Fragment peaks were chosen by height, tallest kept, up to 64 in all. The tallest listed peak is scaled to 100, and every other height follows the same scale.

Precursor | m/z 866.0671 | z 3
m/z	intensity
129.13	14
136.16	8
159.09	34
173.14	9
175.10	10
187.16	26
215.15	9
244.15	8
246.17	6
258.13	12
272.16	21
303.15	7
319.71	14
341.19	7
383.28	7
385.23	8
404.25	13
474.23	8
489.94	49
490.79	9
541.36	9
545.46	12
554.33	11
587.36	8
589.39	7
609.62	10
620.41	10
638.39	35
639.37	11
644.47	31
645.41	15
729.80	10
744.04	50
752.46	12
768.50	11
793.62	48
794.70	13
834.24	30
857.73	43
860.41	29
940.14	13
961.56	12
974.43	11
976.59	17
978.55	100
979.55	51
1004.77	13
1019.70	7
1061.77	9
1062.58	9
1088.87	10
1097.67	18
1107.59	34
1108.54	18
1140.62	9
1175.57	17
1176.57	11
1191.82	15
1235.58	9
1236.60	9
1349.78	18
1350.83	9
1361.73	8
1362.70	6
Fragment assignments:
Imm-W 159.09
y1 175.10
a2 187.16
b2 215.15
a3 244.15
b3 272.16
y2 303.15
y5²⁺ 319.71
b4-H2O 385.23
y3 404.25
b5 474.23
y8²⁺ 489.94
y4 541.36
y9²⁺ 554.33
b6 589.39
y5-H2O 620.41
y5 638.39
y5 iso1 639.37
y6 752.46
y13²⁺ 768.50
precursor-H2O³⁺ 860.41
y8-NH3 961.56
b10 974.43
y8 978.55
y8 iso1 979.55
y18²⁺ 1004.77
b20-H2O²⁺ 1019.70
y20²⁺ 1097.67
y9 1107.59
y9 iso1 1108.54
b13 1175.57
b13 iso1 1176.57
y22²⁺ 1191.82
y10 1235.58
b14 1361.73
b14 iso1 1362.70
Possible sequences:
* DVGMADKSVASGGWQEPENPHTQR (prob. 0.99)
PTMs: none
Elemental formula: C108H166N34O39S
Calculated mass: 2595.1772 Da
Cleavages seen: 17 of 23
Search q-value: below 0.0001
Taxon: Mus musculus

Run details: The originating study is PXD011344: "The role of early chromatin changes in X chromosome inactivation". Sample organism: Mus musculus. Recorded for this sample: strain: TX1072 female embryonic stem cell line or derived clone; material: embryonic stem cell nuclear extract; extract: anti-FLAG immunoprecipitation, on-bead digest. Digestion protease: trypsin. Note that the data were acquired on Orbitrap Fusion with HCD fragmentation. Expect fragment mass errors of up to 0.5 m/z.